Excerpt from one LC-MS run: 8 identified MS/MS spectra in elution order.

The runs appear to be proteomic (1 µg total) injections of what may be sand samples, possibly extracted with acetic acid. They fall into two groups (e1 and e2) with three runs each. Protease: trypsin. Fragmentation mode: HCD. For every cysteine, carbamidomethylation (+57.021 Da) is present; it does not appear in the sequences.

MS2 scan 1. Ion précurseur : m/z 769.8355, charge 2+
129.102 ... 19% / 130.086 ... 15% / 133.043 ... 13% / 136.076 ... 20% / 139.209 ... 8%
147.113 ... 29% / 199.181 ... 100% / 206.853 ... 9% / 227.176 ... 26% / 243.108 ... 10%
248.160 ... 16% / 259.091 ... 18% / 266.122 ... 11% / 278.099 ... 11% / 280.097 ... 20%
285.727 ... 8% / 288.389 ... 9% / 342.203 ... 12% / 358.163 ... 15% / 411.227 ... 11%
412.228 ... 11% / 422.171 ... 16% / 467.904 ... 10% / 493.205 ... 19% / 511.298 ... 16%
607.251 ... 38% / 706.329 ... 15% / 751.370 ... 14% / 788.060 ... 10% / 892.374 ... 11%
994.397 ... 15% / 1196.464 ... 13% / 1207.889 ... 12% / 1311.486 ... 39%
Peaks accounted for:
147.113: y1 +K
422.171: y3 +CD
493.205: y4 +A
607.251: y5 +N
706.329: y6 +V
994.397: y8 +CQ
1196.464: y10 +SD
1311.486: y11 +D
227.176: b2 +LI
342.203: b3 +D
129.102: y1-H2O
130.086: y1-NH3
411.227: b4-H2O
199.181: a2
133.043: immonium C(cam)
Possible peptides:
1. LIDSDCQVNACDK isolated at M+1 (0.99)
Mods: only the fixed ones | Calculated mass: 1536.6548 Da | Explained intensity: 61% | Order taken from the database: S4-D5, C6-Q7, C11-D12

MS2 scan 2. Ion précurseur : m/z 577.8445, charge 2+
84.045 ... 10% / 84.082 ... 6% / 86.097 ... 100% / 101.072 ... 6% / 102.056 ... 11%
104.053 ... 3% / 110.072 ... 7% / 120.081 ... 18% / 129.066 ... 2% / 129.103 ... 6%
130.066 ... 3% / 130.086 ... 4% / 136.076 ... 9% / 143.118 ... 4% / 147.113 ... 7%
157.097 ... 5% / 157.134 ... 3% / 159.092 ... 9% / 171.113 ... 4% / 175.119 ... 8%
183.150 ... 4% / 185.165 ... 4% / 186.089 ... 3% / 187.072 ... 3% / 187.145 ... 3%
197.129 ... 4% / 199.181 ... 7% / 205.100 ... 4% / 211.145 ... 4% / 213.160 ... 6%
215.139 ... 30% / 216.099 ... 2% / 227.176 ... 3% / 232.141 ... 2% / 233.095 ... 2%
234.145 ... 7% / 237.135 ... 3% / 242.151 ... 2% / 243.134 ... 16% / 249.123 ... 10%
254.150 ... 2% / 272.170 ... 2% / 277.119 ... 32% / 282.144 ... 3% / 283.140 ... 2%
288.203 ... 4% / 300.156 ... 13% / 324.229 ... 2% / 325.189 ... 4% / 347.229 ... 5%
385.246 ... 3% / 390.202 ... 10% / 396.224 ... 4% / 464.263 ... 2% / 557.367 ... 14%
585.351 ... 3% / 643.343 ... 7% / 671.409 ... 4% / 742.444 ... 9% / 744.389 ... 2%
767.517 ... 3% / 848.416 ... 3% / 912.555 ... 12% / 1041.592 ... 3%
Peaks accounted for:
147.113: y1 +K
234.145: y2 +S
347.229: y3 +I
557.367: y5 +PI
671.409: y6 +N
742.444: y7 +A
912.555: y9 +GL
1041.592: y10 +E
243.134: b2 +LE
300.156: b3 +G
129.103: y1-H2O
130.086: y1-NH3
282.144: b3-H2O
215.139: a2
143.118: internal-GL-CO
171.113: internal-GL
183.150: internal-PI-CO
186.089: internal-AN
187.072: internal-EG
199.181: internal-II-CO
211.145: internal-PI
227.176: internal-II
242.151: internal-GLA
283.140: internal-ANP
324.229: internal-PII
325.189: internal-NPI
396.224: internal-LANP
84.045: immonium E-H2O
84.082: immonium K-NH3
86.097: immonium L/I
102.056: immonium E
Possible peptides:
1. LEGLANPIISK (0.99)
Mods: none | Calculated mass: 1153.6707 Da | Mass error: +3.3 ppm | Explained intensity: 62% | Order taken from the database: P7-I8

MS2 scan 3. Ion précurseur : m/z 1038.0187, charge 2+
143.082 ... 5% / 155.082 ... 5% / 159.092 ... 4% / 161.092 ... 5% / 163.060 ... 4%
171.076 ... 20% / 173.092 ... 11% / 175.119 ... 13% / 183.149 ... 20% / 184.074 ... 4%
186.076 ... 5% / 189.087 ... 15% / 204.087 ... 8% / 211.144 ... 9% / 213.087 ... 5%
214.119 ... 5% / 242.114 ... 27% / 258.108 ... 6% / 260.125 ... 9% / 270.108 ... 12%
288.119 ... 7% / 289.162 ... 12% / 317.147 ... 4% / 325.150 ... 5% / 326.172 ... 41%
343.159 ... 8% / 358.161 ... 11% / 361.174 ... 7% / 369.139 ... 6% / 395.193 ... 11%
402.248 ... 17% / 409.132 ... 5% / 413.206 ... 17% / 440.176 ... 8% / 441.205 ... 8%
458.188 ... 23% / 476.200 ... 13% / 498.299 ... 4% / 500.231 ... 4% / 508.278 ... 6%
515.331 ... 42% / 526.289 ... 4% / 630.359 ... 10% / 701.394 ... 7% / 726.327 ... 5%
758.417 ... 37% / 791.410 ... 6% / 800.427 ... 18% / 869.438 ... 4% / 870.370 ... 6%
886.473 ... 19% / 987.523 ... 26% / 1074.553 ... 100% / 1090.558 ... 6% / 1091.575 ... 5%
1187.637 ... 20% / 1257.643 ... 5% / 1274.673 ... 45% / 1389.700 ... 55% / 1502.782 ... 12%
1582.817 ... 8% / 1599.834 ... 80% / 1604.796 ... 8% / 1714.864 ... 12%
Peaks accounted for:
175.119: y1 +R
289.162: y2 +N
402.248: y3 +L
515.331: y4 +I
630.359: y5 +D
701.394: y6 +A
758.417: y7 +G
886.473: y8 +Q
987.523: y9 +T
1074.553: y10 +S
1187.637: y11 +I
1274.673: y12 +S
1389.700: y13 +D
1502.782: y14 +I
1599.834: y15 +P
800.427: y15²⁺
1714.864: y16 +D
189.087: b2 +ST
260.125: b3 +A
361.174: b4 +T
476.200: b5 +D
1257.643: y12-NH3
1582.817: y15-NH3
791.410: y15-H2O²⁺
171.076: b2-H2O
242.114: b3-H2O
343.159: b4-H2O
458.188: b5-H2O
161.092: a2
155.082: internal-TA-H2O
173.092: internal-TA
183.149: internal-PI-CO
211.144: internal-PI
213.087: internal-DP
270.108: internal-ATD-H2O
288.119: internal-ATD
317.147: internal-STQ
326.172: internal-DPI
413.206: internal-PIDS
526.289: internal-PIDSI
Possible peptides:
1. STATDPIDSISTQGADILNR (0.99)
Mods: none | Calculated mass: 2074.0178 Da | Mass error: +2.4 ppm | Explained intensity: 85% | Order taken from the database: S1-T2

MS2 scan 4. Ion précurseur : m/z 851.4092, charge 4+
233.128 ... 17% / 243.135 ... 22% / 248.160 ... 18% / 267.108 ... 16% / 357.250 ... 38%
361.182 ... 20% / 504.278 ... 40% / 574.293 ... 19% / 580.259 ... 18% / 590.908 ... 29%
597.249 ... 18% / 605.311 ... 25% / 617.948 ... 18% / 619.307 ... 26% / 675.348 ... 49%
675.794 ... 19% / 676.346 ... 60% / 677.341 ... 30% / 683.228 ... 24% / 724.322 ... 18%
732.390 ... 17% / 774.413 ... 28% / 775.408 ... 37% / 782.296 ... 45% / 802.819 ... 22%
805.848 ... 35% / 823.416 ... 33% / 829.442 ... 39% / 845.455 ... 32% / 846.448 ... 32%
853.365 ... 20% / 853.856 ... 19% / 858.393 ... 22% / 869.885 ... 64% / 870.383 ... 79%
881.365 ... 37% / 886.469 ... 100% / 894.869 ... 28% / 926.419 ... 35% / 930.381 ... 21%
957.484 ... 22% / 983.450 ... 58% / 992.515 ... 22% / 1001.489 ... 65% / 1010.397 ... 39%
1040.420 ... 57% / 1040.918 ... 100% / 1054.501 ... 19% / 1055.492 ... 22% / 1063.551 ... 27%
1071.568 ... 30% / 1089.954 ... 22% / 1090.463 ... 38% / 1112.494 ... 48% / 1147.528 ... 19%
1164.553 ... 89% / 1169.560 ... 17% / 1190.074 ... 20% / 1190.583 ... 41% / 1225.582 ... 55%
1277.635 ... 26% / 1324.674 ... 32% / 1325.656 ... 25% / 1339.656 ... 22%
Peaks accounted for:
504.278: y4
619.307: y5 +D
732.390: y6 +L
829.442: y7 +P
886.469: y8 +G
1001.489: y9 +D
1164.553: y10 +Y
1277.635: y11 +L
267.108: b2 +HE
683.228: b6
782.296: b7 +V
881.365: b8 +V
1010.397: b9 +E
675.794: b12²⁺ +KPD
724.322: b13²⁺ +P
805.848: b14²⁺ +Y
869.885: b15²⁺ +Q
580.259: b15³⁺
926.419: b16²⁺ +I
617.948: b16³⁺
858.393: b23³⁺
1147.528: y10-NH3
823.416: y15-H2O²⁺
853.365: a8
870.383: b15²⁺ iso1
Possible peptides:
1. HEGDEDVVEKPDPYQIATTLYDGPLDEISR isolated at M+1 (0.99)
Mods: none | Calculated mass: 3400.5947 Da | Explained intensity: 43% | Order taken from the database: H1-E2, G3-D6, K10-D12, A17-T19, E27-R30

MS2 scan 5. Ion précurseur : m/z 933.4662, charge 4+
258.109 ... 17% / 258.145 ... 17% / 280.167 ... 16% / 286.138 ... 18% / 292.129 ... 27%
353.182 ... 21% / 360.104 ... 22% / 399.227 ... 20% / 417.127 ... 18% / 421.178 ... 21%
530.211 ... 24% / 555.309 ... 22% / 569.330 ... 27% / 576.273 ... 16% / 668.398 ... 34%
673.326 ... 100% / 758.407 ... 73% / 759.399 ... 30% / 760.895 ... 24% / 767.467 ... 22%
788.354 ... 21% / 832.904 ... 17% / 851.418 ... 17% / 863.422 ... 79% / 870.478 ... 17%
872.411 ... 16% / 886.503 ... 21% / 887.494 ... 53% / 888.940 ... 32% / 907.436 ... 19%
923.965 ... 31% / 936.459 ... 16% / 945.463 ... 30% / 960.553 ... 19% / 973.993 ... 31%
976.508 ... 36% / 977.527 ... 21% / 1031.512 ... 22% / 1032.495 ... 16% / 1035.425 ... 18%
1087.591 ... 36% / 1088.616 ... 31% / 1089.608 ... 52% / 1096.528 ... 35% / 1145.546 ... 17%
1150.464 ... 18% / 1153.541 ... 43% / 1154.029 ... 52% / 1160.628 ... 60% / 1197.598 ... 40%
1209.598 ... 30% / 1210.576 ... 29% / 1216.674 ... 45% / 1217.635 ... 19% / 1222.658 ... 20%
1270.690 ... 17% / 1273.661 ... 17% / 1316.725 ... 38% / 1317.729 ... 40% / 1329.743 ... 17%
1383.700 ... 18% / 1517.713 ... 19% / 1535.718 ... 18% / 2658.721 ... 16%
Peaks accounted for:
758.407: y7
886.503: y8 +K
1535.718: y13
888.940: y15²⁺ +LQ
973.993: y17²⁺ +GL
1031.512: y18²⁺ +D
1153.541: y20²⁺ +DE
399.227: b4
569.330: b6 +LG
668.398: b7 +V
767.467: b8 +V
1197.598: b12
1517.713: y13-H2O
286.138: internal-DLG
360.104: internal-DED
417.127: internal-DEDG
Possible peptides:
1. VALDLGVVADEDLIDEDGLLQEEDFEKPTGDQLK isolated at M+2 (0.90)
Mods: none | Calculated mass: 3727.8204 Da | Explained intensity: 25% | Order taken from the database: V1-D4, L5-G6, A9-D12, D15-E16, G18-L19, L20-Q21, E22-E26, P28-K34

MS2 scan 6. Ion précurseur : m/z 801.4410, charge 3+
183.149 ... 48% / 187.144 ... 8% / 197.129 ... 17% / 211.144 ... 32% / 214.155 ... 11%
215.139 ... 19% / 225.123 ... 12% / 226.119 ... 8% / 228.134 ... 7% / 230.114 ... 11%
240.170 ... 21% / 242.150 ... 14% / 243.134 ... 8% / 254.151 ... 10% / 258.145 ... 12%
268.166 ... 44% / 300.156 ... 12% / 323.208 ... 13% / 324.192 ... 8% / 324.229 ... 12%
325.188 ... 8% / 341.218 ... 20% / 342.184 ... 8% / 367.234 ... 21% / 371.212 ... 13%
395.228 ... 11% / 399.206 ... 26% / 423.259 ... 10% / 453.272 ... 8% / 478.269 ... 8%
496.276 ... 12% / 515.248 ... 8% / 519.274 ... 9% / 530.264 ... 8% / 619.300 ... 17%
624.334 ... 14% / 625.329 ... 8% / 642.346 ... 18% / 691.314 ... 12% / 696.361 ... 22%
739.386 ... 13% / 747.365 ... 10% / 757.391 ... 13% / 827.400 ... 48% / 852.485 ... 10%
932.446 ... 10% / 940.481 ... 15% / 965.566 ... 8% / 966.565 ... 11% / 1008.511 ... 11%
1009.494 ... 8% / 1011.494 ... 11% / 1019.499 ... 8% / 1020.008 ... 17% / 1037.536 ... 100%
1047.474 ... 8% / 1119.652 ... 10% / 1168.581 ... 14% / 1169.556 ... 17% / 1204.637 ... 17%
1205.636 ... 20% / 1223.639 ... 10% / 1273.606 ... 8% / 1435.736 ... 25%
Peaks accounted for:
696.361: y6
827.400: y7 +M
940.481: y8 +I
1037.536: y9 +P
519.274: y9²⁺
1168.581: y10 +M
1435.736: y13 +PGI
243.134: b2 +EI
300.156: b3 +G
642.346: b6 +ITQ
852.485: b8 +PI
965.566: b9 +I
1119.652: b11 +PG
225.123: b2-H2O
395.228: b4-H2O
496.276: b5-H2O
624.334: b6-H2O
625.329: b6-NH3
215.139: a2
268.166: internal-IPG
324.229: internal-PII
342.184: internal-IMP
399.206: internal-PGIM
691.314: internal-PIMGYE
966.565: b9 iso1
Possible peptides:
1. EIGITQPIIPGIMPIMGYESIK isolated at M+2 (0.99)
Mods: none | Calculated mass: 2399.2844 Da | Explained intensity: 48% | Order taken from the database: E1-I2, I4-Q6, P7-I8, P10-G11, G17-K22

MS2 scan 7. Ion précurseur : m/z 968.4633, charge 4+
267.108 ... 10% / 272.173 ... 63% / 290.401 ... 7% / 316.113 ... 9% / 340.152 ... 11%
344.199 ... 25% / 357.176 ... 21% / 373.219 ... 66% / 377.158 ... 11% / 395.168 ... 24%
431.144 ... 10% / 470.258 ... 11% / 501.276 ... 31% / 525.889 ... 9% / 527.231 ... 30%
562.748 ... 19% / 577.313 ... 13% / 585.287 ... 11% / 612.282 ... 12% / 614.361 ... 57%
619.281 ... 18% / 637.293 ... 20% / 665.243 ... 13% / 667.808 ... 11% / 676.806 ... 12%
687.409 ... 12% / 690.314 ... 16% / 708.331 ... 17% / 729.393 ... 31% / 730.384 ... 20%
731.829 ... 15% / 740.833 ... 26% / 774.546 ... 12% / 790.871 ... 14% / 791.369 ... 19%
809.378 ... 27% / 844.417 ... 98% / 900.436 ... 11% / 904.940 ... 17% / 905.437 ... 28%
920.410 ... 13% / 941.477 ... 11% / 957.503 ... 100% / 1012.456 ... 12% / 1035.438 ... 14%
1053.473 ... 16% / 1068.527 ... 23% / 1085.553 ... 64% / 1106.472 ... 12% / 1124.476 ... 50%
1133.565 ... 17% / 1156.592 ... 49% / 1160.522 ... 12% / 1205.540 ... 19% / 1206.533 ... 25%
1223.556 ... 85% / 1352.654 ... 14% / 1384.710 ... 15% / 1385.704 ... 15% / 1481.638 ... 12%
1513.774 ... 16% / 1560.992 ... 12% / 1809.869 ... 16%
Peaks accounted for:
272.173: y2 +PR
373.219: y3 +T
501.276: y4 +Q
614.361: y5 +L
729.393: y6 +D
844.417: y7 +D
957.503: y8 +L
1085.553: y9 +Q
1156.592: y10 +A
1384.710: y12 +DL
267.108: b2 +EH
395.168: b3 +Q
637.293: b5 +LE
708.331: b6 +A
809.378: b7 +T
527.231: b9²⁺ +ED
1124.476: b10 +A
562.748: b10²⁺
1223.556: b11 +V
612.282: b11²⁺
740.833: b13²⁺ +QE
1068.527: y9-NH3
377.158: b3-H2O
619.281: b5-H2O
690.314: b6-H2O
791.369: b7-H2O
920.410: b8-H2O
1035.438: b9-H2O
1106.472: b10-H2O
1205.540: b11-H2O
1206.533: b11-NH3
731.829: b13-H2O²⁺
316.113: internal-EDA
357.176: internal-VQE
431.144: internal-DAED
470.258: internal-QEVL
1385.704: y12 iso1
Possible peptides:
1. EHQLEATEDAVQEVLNESFDAEDLAQLDDLQTPR isolated at M+2 (0.85)
2. EHQLEATEDAVQEVLN(deam)ESFDAEDLAQLDDLQTPR isolated at M+1 (0.10)
The extra dalton could be deamidation or an isotope peak.
Mods: none | Calculated mass: 3867.7923 Da | Explained intensity: 76% | Order taken from the database: E1-H2, L4-E5, E8-D9, Q12-E13, V14-E22, D23-L24, P33-R34

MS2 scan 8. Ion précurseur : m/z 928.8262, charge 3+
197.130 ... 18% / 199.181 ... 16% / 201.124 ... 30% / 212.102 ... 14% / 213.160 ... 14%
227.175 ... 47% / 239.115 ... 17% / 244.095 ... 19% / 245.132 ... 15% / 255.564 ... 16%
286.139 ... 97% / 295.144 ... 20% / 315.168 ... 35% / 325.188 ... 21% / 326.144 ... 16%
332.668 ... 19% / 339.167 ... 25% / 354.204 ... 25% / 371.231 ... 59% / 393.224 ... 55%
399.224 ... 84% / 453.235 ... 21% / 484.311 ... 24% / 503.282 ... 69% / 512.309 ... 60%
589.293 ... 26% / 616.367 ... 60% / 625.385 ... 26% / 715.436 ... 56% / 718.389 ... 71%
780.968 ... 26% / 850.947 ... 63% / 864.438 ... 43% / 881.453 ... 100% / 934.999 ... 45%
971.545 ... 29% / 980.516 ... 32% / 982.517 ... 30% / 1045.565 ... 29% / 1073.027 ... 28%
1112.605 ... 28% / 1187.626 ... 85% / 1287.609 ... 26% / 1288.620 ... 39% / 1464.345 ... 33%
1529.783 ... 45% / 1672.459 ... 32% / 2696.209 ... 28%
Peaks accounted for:
503.282: y4
616.367: y5 +L
715.436: y6 +V
971.545: y8 +QQ
1187.626: y10 +SE
1529.783: y13 +DNL
286.139: b3 +GDI
399.224: b4 +I
512.309: b5 +L
371.231: y3-NH3
484.311: a5
315.168: internal-NLS
Possible peptides:
1. GDIILLATDGVWDNLSEQQVLDQLK isolated at M+1 (0.90)
Mods: none | Calculated mass: 2782.4389 Da | Explained intensity: 39% | Order taken from the database: G1-I3, L6-W12, D13-L15, S16-E17, D22-K25